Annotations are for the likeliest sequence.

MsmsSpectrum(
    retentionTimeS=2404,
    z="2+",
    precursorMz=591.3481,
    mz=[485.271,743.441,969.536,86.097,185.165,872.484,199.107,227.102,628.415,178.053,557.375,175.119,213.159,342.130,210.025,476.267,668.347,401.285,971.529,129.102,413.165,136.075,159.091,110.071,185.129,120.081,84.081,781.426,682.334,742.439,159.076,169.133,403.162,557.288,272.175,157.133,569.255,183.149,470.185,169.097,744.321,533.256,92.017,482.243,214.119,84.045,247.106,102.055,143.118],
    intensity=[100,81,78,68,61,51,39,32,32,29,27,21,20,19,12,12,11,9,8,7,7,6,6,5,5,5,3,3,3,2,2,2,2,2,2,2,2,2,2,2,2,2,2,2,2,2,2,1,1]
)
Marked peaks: imm. E-H2O = 84.05, imm. L/I = 86.10, imm. E = 102.06, y1 = 175.12, a2 = 185.17, int(PE-CO) = 199.11, b2 = 213.16, int(PE) = 227.10, int(PED) = 342.13, y3 = 401.29, int(PEDA) = 413.17, int(PEDAG) = 470.19, y9-H2O^2+ = 476.27, y9^2+ = 485.27, y5 = 557.38, int(PEDAGV) = 569.26, y6 = 628.42, b7 = 682.33, y7 = 743.44, y8 = 872.48, y9 = 969.54
Putative peptide: IVPEDAGVIIR
Assignment confidence: almost certain, 99%
Monoisotopic mass: 1180.6816 Da | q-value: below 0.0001 | Protein match: Ribonuclease E (RAM_34405, A0A9R0UBS5) | Position in protein: 509-519 | Protein's organism: Amycolatopsis mediterranei | Observed mass: 1180.682 Da | Order not shown by the fragments: I1-V2

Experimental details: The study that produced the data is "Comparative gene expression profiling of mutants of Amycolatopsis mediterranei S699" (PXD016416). The biological source of the sample is Amycolatopsis mediterranei S699. Conditions of this sample: material: cells. Proteolytic enzyme: trypsin. Instrument of acquisition: Q Exactive.